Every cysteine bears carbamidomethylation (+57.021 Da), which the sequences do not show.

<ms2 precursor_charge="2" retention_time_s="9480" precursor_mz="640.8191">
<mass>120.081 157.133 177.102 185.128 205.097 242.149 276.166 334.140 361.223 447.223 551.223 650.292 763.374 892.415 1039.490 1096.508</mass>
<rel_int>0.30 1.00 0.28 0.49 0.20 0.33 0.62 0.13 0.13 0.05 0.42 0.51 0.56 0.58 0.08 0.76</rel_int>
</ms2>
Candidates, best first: {"ALGFELVCDTR": "99%"}
Molecular formula: C55H89N15O18S
Theoretical neutral mass: 1279.6231 Da
Precursor error: +0.4 ppm
Bond coverage: 7 of 10
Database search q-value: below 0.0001
Protein: Chromosome partitioning protein (PP_0694, Q88Q04)
Organism: Pseudomonas putida
Neutral mass: 1279.624 Da
Peak labels:
immonium F: 120.08
a2: 157.13
GF-CO internal: 177.10
b2: 185.13
GF internal: 205.10
b3: 242.15
y2: 276.17
GFE internal: 334.14
LGFE internal: 447.22
y4: 551.22
y5: 650.29
y6: 763.37
y7: 892.42
y8: 1039.49
y9: 1096.51

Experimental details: The biological source of the sample is Pseudomonas putida KT2440. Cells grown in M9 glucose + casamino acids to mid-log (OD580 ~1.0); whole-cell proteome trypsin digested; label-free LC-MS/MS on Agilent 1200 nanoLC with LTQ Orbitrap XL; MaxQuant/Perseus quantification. Sample details: strain: PaW85 (KT2440 isogenic); material: whole cells; genotype: wild type; medium: M9 glucose + casamino acids; time: mid-log phase. Proteolysis: trypsin. MS/MS acquired on LTQ Orbitrap XL.